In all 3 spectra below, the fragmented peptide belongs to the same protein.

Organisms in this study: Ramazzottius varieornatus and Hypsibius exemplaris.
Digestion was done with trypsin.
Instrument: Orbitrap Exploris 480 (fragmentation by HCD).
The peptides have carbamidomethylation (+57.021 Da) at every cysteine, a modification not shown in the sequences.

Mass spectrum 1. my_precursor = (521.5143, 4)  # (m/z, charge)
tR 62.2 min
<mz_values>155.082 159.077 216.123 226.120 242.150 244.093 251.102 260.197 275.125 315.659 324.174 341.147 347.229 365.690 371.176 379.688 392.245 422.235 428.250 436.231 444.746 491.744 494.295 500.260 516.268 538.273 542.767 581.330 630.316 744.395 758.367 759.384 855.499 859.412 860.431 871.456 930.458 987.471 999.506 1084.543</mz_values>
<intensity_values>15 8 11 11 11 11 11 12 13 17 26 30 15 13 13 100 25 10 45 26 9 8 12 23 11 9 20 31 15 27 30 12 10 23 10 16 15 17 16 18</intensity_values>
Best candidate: HHQINQLQPGADYSFSIK, 99%
Peak labels:
155.08: int(PG)
226.12: int(QP)
242.15: int(QI)
244.09: int(GAD)
251.10: int(YS)
260.20: y2
275.13: b2
315.66: b5++
341.15: int(PGAD)
347.23: y3
371.18: b6-NH3++
379.69: b6++
436.23: b7++
491.74: b8-NH3++
494.30: y4
500.26: b8++
516.27: b4
542.77: y10++
581.33: y5
630.32: b5
744.40: y6
758.37: b6
859.41: y7
871.46: b7
930.46: y8
987.47: y9
999.51: b8
1084.54: y10

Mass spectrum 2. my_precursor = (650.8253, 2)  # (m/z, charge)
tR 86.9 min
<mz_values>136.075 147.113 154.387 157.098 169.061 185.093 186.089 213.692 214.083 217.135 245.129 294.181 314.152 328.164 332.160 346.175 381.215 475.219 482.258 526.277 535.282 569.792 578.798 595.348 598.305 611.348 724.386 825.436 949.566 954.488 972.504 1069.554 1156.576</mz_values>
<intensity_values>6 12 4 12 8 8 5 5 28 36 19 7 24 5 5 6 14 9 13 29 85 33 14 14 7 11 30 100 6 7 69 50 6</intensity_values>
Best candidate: GSSPFTEITSFK, 99%
Peak labels:
147.11: y1
157.10: int(SP-CO)
185.09: int(SP)
214.08: b3-H2O
217.14: int(PF-CO)
245.13: int(PF)
294.18: y2
314.15: int(SPF-H2O)
328.16: int(PFT-H2O)
332.16: int(SPF)
346.18: int(PFT)
381.22: y3
475.22: int(PFTE)
482.26: y4
526.28: y9-H2O++
535.28: y9++
569.79: y10-H2O++
578.80: y10++
595.35: y5
724.39: y6
825.44: y7
954.49: y8-H2O
972.50: y8
1069.55: y9
1156.58: y10

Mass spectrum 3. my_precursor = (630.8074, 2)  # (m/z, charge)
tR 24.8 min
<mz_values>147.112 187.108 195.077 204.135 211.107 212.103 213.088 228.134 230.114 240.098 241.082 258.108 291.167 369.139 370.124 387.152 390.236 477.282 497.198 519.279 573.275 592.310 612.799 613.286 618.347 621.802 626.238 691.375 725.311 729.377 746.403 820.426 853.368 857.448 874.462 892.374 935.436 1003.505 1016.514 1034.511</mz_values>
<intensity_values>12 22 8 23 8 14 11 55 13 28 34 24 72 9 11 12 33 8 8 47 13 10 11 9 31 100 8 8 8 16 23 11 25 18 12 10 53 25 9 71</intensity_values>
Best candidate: QEEQQVEVSGK, 99%
Peak labels:
147.11: y1
187.11: y2-NH3
204.14: y2
228.13: int(QV)
230.11: a2
240.10: b2-H2O
241.08: b2-NH3
258.11: b2
291.17: y3
369.14: b3-H2O
370.12: b3-NH3
387.15: b3
390.24: y4
497.20: b4-H2O
519.28: y5
618.35: y6
621.80: parent-H2O++
626.24: b5-NH3
725.31: b6-NH3
729.38: y7-NH3
746.40: y7
853.37: b7-H2O
874.46: y8
1003.51: y9

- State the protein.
  Fibronectin type-III domain-containing protein (RvY_05668-1, A0A1D1V1E8, Ramazzottius varieornatus).

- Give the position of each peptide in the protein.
  QEEQQVEVSGK (340-350), HHQINQLQPGADYSFSIK (351-368), GSSPFTEITSFK (477-488).

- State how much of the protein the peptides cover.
  5% coverage, from 41 of 896 residues.